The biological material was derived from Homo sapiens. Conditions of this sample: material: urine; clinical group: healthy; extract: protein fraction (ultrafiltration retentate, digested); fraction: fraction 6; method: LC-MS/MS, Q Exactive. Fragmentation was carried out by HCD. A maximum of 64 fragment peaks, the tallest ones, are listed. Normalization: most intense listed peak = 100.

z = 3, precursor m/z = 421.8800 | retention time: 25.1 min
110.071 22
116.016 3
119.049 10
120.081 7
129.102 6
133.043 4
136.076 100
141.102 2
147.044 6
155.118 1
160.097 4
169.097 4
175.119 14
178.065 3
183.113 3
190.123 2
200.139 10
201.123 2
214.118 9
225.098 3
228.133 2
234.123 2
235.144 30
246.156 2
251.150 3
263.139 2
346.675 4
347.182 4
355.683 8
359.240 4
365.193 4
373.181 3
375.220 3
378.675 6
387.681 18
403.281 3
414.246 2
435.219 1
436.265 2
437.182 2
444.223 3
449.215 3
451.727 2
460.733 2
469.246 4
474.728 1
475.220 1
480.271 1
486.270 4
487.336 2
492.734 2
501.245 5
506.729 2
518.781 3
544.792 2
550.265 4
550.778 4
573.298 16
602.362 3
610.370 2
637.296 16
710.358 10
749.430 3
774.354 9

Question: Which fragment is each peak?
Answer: 175.119: y1 +R | 437.182: y3 +M(+15.99)D | 550.265: y4 +L | 637.296: y5 +S | 774.354: y6 +H | 387.681: y6++ | 444.223: y7++ +L | 501.245: y8++ +N | 550.778: y9++ +V | 263.139: b2 +YV | 373.181: y3-CH4SO | 486.270: y4-CH4SO | 573.298: y5-CH4SO | 710.358: y6-CH4SO | 355.683: y6-CH4SO++ | 378.675: y6-H2O++ | 435.219: y7-H2O++ | 469.246: y8-CH4SO++ | 492.734: y8-NH3++ | 518.781: y9-CH4SO++ | 235.144: a2 | 183.113: internal SL-H2O | 200.139: internal NL-CO | 201.123: internal SL | 214.118: internal VN | 225.098: internal HS | 228.133: internal NL | 251.150: internal LH | 365.193: internal NLH | 110.071: imm. H | 136.076: imm. Y

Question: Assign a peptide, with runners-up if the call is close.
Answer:
#1 YVNLHSLM(+15.99)DR (90%)

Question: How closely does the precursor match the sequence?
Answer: The theoretical m/z is 421.8765, which gives an error of +8.2 ppm.

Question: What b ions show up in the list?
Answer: b2.

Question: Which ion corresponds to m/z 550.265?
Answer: mz=550.265; ion=y4; description=the last 4 residues (LMDR), charge 1+